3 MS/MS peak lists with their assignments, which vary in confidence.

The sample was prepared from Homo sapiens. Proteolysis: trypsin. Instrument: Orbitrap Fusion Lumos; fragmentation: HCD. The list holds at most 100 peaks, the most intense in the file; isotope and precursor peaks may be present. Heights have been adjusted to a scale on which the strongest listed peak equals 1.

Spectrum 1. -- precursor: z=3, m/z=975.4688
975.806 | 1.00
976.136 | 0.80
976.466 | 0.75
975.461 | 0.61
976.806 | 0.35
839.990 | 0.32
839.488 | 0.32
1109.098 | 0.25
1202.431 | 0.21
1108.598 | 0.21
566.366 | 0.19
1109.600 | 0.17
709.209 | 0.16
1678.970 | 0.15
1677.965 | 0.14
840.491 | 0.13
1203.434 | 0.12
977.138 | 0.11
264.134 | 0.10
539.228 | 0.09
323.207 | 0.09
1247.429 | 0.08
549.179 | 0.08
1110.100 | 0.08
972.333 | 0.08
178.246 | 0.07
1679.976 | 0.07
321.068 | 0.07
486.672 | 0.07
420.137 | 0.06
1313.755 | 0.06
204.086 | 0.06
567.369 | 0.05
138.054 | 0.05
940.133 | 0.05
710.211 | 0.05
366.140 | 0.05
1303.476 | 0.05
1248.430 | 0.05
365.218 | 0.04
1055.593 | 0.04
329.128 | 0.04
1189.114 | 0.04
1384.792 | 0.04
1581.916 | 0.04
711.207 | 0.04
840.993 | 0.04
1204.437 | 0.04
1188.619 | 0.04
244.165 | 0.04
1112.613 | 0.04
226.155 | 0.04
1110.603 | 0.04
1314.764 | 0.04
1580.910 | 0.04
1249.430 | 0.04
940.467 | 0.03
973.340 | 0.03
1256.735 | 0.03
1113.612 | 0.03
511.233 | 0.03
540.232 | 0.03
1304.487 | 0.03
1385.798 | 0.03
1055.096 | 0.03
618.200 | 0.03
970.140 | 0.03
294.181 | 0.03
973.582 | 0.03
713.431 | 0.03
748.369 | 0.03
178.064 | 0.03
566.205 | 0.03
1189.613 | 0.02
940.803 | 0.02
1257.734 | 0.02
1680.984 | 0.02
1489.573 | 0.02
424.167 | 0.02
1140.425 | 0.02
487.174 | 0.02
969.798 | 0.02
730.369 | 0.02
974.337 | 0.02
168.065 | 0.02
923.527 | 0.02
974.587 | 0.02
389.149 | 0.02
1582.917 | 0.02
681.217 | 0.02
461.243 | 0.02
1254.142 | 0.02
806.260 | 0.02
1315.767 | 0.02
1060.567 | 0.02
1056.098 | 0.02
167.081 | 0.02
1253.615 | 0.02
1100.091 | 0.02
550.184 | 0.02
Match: C[+57.0215]C[+57.0215]VEC[+57.0215]PP[+15.9949]C[+57.0215]PAPPVAGPSVFLFPPKPK (0.60); alternatively C[+57.0215]C[+57.0215]VEC[+57.0215]P[+15.9949]PC[+57.0215]PAPPVAGPSVFLFPPKPK (0.10); alternatively C[+57.0215]C[+57.0215]VEC[+57.0215]PPC[+57.0215]P[+15.9949]APPVAGPSVFLFPPKPK (0.05); alternatively other (0.25)
These differ only in where the modification sits.
Peak assignments for the first candidate: 839.990 is y16++ isotope, 839.488 is y16++, 1109.098 is y21++ isotope, 1108.598 is y21++, 566.366 is y5+, 1109.600 is y21++ 2nd isotope, 709.209 is b5+, 1678.970 is y16+ isotope, 1677.965 is y16+, 840.491 is y16++ 2nd isotope, 539.228 is int(PP[+15.9949]C[+57.0215]PA), 323.207 is int(PPK), 1247.429 is b10+, 549.179 is b4+, 1110.100 is y21++ 3rd isotope, 1679.976 is y16+ 2nd isotope, 321.068 is b2+, 420.137 is b3+, 1313.755 is y12+, 567.369 is y5+ isotope, 710.211 is b5+ isotope, 1248.430 is b10+ isotope, 365.218 is int(APPV), 329.128 is int(C[+57.0215]PA), 1189.114 is y22++ isotope, 1384.792 is y13+, 1581.916 is y15+ isotope, 840.993 is y16++ 3rd isotope, 1188.619 is y22++, 244.165 is y2+, 226.155 is y2-H2O+, 1314.764 is y12+ isotope, 1580.910 is y15+, 1249.430 is b10+ 2nd isotope, 1256.735 is y11+, 540.232 is int(PP[+15.9949]C[+57.0215]PA) isotope, 1385.798 is y13+ isotope, 970.140 is parent-NH3+++ isotope, 294.181 is int(PPV), 973.582 is y8+, 713.431 is y6+, 1189.613 is y22++ 2nd isotope, 1257.734 is y11+ isotope, 1680.984 is y16+ 3rd isotope, 969.798 is parent-NH3+++, 923.527 is y18++, 974.587 is y8+ isotope, 389.149 is int(C[+57.0215]VE), 1582.917 is y15+ 2nd isotope, 681.217 is a5+, 806.260 is b6+, 1315.767 is y12+ 2nd isotope, 550.184 is b4+ isotope

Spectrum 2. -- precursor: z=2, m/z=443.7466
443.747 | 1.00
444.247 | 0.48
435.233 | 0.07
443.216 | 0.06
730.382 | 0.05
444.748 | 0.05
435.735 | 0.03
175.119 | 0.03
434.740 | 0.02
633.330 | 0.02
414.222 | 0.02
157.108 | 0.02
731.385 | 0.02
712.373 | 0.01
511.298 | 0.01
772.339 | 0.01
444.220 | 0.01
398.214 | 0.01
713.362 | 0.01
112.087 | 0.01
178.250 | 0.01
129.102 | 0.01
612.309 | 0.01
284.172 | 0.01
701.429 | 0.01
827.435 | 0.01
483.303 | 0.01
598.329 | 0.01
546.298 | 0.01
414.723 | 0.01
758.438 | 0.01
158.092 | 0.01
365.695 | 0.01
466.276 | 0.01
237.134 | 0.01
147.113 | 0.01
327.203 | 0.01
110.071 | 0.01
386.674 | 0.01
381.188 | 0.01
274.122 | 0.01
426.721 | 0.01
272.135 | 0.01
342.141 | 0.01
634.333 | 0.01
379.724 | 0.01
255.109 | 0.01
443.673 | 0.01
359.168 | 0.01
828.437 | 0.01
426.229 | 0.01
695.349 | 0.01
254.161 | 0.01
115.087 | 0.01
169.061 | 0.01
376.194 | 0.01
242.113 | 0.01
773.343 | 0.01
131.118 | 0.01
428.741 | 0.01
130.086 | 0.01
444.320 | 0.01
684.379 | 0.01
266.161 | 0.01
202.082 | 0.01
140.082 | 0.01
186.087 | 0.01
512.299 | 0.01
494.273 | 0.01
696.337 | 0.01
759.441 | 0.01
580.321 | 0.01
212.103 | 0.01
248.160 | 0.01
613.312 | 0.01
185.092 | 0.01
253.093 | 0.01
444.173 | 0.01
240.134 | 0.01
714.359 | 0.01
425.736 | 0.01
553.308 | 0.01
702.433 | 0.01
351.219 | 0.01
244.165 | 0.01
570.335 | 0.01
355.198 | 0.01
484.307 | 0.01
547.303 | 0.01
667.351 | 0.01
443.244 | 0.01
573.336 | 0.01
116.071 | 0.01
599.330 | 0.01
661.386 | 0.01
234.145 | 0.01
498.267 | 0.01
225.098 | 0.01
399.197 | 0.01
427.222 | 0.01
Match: unknown

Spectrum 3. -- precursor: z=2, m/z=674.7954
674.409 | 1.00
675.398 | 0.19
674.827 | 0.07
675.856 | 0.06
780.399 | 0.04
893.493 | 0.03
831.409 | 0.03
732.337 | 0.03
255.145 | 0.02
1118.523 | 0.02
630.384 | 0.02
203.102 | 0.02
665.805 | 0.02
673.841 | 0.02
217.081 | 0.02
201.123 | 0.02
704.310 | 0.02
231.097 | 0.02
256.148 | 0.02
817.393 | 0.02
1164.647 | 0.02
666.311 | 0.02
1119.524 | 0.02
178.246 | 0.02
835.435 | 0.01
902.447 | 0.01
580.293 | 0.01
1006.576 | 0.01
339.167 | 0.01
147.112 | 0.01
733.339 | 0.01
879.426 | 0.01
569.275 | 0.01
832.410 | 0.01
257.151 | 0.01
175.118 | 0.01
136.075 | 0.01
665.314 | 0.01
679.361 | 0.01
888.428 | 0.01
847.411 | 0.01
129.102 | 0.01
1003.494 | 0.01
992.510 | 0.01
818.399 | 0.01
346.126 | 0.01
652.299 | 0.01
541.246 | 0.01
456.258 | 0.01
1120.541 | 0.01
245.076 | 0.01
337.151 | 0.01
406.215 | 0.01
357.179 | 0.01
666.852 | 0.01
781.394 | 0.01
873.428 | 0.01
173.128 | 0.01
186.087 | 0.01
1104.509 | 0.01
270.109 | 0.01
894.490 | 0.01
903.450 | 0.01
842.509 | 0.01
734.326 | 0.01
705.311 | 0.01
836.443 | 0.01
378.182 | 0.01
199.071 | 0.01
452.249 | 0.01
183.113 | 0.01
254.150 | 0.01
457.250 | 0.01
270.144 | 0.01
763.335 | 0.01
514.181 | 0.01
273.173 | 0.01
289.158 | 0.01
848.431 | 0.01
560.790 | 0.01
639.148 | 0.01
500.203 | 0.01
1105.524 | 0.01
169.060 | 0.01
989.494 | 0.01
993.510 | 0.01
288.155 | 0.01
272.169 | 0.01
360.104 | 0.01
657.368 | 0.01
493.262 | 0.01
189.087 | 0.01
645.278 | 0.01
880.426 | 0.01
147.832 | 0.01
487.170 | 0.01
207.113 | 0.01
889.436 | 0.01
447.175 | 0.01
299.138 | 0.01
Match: not identified